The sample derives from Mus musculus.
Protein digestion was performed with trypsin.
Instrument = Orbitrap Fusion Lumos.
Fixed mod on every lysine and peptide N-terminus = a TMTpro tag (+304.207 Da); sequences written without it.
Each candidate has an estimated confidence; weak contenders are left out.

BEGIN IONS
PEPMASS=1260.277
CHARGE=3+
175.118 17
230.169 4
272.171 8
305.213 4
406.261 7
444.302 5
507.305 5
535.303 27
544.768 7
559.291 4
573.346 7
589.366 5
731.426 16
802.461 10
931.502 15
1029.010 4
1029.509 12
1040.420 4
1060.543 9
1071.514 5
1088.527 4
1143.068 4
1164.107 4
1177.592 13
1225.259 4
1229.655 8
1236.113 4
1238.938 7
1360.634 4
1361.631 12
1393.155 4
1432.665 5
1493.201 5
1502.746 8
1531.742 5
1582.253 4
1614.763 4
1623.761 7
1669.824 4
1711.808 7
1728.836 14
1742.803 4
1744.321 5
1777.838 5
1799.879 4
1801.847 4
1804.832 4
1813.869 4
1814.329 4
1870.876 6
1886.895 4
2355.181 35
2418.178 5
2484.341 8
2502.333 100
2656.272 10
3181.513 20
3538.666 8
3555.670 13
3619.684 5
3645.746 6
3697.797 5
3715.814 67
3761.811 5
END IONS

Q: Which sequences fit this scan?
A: TEPVAEEGEDAVTM[+15.9949]LSAPEALTEEEQEELRR
P(correct): 99%

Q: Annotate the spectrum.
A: y1+ (175.118), intact tag (305.213), b1+ (406.261), y3+ (444.302), a2+ (507.305), b2+ (535.303), y8++ (544.768), y4+ (573.346), b4+ (731.426), b5+ (802.461), b6+ (931.502), b7+ (1060.543), y8-NH3+ (1071.514), y8+ (1088.527), precursor-CH4SO+++ (1238.938), b10+ (1361.631), b11+ (1432.665), y12+ (1502.746), b12+ (1531.742), b13-H2O+ (1614.763), y14-NH3+ (1711.808), y14+ (1728.836), y15+ (1799.879), y16+ (1886.895), y21+ (2418.178)

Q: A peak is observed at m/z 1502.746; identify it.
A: You are looking at y12+ at m/z 1502.746, which corresponds to the last 12 residues (ALTEEEQEELRR), charge 1+.

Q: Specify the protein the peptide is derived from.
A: Tumor protein D52 (Tpd52, Q62393), residues 50 to 80.